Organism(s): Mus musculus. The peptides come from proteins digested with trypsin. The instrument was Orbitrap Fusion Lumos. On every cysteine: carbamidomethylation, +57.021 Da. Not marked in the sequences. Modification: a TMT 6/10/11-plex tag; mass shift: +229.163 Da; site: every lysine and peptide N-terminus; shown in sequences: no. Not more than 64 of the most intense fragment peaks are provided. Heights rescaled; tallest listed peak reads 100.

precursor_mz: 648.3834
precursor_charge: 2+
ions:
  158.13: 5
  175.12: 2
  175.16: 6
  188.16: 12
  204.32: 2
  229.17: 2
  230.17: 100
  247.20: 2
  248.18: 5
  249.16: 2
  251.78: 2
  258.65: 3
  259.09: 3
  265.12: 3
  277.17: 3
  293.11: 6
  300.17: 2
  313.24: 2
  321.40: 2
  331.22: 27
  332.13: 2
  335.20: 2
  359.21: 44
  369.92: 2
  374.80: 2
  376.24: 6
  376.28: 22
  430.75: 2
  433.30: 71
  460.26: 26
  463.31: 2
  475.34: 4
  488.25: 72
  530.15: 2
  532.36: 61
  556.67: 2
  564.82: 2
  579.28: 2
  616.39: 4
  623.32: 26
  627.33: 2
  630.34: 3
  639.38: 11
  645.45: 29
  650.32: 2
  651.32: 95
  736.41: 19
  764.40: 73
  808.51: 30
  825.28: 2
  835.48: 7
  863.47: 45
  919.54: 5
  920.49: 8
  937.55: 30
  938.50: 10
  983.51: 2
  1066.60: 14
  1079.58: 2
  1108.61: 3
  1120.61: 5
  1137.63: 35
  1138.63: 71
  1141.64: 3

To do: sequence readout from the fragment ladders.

The precursor at m/z 648.3834 with charge 2+ has a neutral mass of 1294.752 Da.

y ladder, read from the C-terminal end, beginning with water plus a proton (19.018):
y1 376.28: +357.26 = K(+229.16)
y2 433.30: +57.02 = G
y3 532.36: +99.06 = V
y4 645.45: +113.09 = L/I
y5 808.51: +163.06 = Y
y6 937.55: +129.04 = E
Step from the last y ion to MH+: 358.21 = E with the terminal +229.16

b series, read from the N-terminus, beginning at a proton (1.007):
b1 359.21: +358.20 = E with the terminal +229.16
b2 488.25: +129.04 = E
b3 651.32: +163.07 = Y
b4 764.40: +113.08 = L/I
b5 863.47: +99.07 = V
b6 920.49: +57.02 = G
The last b ion falls 357.26 short of MH+ minus water, which corresponds to K(+229.16)

matched_peptide = EEYIVGK; calculated_mass = 1294.754 Da. The steps do not tell L from I, so the letters chosen there are not shown by the ladders.

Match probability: 99%
Peak annotations: intact tag at 230.17 | EY-CO internal at 265.12 | EY internal at 293.11 | a1 at 331.22 | b1 at 359.21 | y1 at 376.28 | y2 at 433.30 | a2 at 460.26 | b2 at 488.25 | y3 at 532.36 | a3 at 623.32 | p-H2O 2+ at 639.38 | y4 at 645.45 | b3 at 651.32 | a4 at 736.41 | b4 at 764.40 | y5 at 808.51 | a5 at 835.48 | b5 at 863.47 | y6-H2O at 919.54 | b6 at 920.49 | y6 at 937.55